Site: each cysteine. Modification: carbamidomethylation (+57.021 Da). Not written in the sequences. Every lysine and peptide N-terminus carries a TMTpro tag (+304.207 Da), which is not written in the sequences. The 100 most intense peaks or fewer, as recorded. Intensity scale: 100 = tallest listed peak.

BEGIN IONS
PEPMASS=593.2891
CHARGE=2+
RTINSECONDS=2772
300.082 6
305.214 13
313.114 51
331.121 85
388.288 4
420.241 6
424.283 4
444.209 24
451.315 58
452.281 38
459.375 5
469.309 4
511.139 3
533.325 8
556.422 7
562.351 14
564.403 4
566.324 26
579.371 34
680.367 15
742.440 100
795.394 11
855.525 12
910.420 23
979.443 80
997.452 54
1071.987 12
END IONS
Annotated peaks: b1 +F 452.281; b2 +N 566.324; b3 +N 680.367; b4 +D 795.394; b5 +D 910.420; b6 +S 997.452; b6-H2O 979.443; a1 424.283; whole tag 305.214
Proposed peptide: FNNDDSVA
How sure: 85%
PTMs: only the fixed ones | Elemental formula: C44[13C]7H77N11[15N]2O19 | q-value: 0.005 | From protein: V-type proton ATPase 116 kDa subunit a 2 (ATP6V0A2, Q9Y487) | Residues: 849-856 | Species: Homo sapiens | Residues the ladder does not order: V7-A8

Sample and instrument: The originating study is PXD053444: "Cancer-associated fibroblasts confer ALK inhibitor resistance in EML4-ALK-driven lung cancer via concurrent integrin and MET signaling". Species of origin: Homo sapiens. Sample details: run type: fraction series; extract: whole proteome (no phospho-enrichment); tmt channels: vehicle (DMSO) or ALK inhibitor (AL1), monoculture or coculture with fibroblasts, 4 replicates each; fraction: 06. The peptides result from digestion with trypsin. What were the spectra measured on? Q Exactive.